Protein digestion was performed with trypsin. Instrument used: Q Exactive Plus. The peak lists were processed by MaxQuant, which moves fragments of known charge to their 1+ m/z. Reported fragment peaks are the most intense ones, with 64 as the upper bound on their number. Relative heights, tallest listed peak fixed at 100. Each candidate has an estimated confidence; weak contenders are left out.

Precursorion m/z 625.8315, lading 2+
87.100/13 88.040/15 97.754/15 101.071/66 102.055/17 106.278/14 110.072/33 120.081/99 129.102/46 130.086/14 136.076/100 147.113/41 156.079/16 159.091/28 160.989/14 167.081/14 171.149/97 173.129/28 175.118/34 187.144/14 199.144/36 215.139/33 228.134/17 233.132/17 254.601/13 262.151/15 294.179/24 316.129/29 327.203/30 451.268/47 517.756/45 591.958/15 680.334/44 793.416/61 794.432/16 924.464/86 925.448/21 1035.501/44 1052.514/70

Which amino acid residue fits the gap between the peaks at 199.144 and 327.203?
A difference of 128.059 is observed; it matches glutamine (Q), residue mass 128.059.

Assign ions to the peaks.
y1 175.118, y3 451.268, y5 680.334, y6 793.416, y7 924.464, y8 1052.514, b2 199.144, b3 327.203, y8-NH3 1035.501, y8-H2O^2 517.756, a2 171.149, internal VQ 228.134, imm(D) 88.040, imm(Q) 101.071, imm(Y) 136.076

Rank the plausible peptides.
#1 VVQMLNDYLR - 0.99

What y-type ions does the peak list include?
y1, y3, y5, y6, y7 and y8.

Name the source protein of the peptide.
N-acetylmuramoyl-L-alanine amidase (SAMN05444388_102522, A0A1M5JGJ9), residues 138 to 147 (other genes whose proteins hold it: 1).